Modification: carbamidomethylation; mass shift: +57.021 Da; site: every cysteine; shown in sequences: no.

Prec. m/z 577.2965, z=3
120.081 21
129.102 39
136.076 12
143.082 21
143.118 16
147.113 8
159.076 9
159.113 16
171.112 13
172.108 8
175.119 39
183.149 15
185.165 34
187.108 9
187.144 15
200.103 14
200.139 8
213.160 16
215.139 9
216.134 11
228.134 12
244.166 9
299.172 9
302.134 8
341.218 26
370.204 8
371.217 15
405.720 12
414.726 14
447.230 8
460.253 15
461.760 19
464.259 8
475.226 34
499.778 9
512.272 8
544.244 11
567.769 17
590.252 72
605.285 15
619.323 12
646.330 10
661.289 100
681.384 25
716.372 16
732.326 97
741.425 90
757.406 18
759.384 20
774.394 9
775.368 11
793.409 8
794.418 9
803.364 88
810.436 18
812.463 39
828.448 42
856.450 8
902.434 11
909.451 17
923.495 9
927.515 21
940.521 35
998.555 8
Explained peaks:
- y1 +R, 175.119
- y4 +S(+27.99)QG, 475.226
- y5 +D, 590.252
- y6 +A, 661.289
- y7 +A, 732.326
- y8 +A, 803.364
- y9 +V, 902.434
- b2 +SK, 216.134
- b7, 757.406
- b8 +A, 828.448
- b8²⁺, 414.726
- b9 +V, 927.515
- b9²⁺, 464.259
- b10 +A, 998.555
- b10²⁺, 499.778
- b3-H2O, 299.172
- b7-H2O²⁺, 370.204
- b8-H2O, 810.436
- b8-H2O²⁺, 405.720
- b13-H2O²⁺, 619.323
- int(AA), 143.082
- int(AV-CO), 143.118
- int(AV), 171.112
- int(LT-CO), 187.144
- int(LT), 215.139
- int(TEA), 302.134
- int(PLTEA), 512.272
Putative peptide: SKTPLTEAVAAADS(+27.99)QGR [85%]; or none of these [15%]
Mods: formylation on S14 | Error: +2.0 ppm | Matched intensity: 52% | Cleavages seen: 9 of 16

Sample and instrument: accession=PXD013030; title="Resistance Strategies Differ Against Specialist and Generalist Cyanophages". The sample: organism: Synechococcus; treatment: cyanophage infection. Digestion was done with trypsin. Fragmentation: HCD; instrument: Q Exactive.